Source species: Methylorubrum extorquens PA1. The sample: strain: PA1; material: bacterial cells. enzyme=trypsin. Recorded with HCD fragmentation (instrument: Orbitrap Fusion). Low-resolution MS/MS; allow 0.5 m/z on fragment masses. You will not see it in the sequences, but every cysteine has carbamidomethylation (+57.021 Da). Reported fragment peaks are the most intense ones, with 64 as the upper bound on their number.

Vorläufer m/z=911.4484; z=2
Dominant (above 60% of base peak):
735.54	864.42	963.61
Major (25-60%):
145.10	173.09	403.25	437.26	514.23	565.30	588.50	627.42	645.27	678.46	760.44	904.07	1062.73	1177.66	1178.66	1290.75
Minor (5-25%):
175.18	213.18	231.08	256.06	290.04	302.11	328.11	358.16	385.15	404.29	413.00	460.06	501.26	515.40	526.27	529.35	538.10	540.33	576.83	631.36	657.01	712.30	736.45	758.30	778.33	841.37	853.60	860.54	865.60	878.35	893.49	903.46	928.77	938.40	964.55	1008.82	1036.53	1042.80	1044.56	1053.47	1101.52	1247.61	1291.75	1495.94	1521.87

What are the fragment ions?
y7 (864.42); y6 (735.54); y8 (963.61); y10 (1177.66); b2 (173.09); b6-H2O (627.42); y11 (1290.75); y3 (437.26); y4 (565.30); y9 (1062.73); b5-H2O (514.23); a2 (145.10); b6 (645.27); b4 (403.25); y10 isotope (1178.66); y5 (678.46); b7 (760.44); b3 (302.11); y1 (175.18); y6 isotope (736.45); y11 isotope (1291.75); b8-H2O (841.37); y7 isotope (865.60); y9-H2O (1044.56); b5-H2O isotope (515.40); b4-H2O (385.15); y8 isotope (964.55)

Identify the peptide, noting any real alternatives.
TAETELDVVEGLQFDR
Match confidence: secure